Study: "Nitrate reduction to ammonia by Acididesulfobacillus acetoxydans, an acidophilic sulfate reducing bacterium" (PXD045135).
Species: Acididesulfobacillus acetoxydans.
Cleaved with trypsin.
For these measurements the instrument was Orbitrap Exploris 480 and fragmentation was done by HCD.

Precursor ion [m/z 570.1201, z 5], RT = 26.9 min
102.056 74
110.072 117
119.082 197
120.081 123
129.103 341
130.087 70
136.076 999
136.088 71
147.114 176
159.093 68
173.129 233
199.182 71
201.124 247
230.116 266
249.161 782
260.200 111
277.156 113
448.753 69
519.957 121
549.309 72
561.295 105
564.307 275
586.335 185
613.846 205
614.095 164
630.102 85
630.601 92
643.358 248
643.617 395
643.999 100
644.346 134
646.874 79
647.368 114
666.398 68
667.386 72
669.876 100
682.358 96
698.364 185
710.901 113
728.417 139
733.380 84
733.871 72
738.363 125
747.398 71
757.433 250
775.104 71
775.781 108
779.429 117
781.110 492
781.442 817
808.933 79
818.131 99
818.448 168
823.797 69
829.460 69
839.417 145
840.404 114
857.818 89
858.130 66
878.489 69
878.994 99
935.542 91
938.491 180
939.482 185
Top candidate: YITQASGEKLVVHQLSRDDVPHLLK
Confidence: 99%
Also possible: none
Modified residues: none | Chemical formula: C127H208N36O38 | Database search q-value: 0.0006 | Protein's organism: Acididesulfobacillus acetoxydans | Observed mass: 2845.564 Da
Peak annotations: y1 +K (147.114), y2 +L (260.200), y11 2+ (646.874), y12 2+ +Q (710.901), y13 2+ +H (779.429), y13 3+ (519.957), y17 3+ (666.398), y19 3+ +GE (728.417), y20 3+ +S (757.433), y21 3+ +A (781.110), y22 3+ +Q (823.797), b2 +YI (277.156), b20 3+ (747.398), y1-H2O (129.103), y1-NH3 (130.087), a2 (249.161), imm E (102.056), imm H (110.072), imm Y (136.076), y21 3+ M+1 (781.442)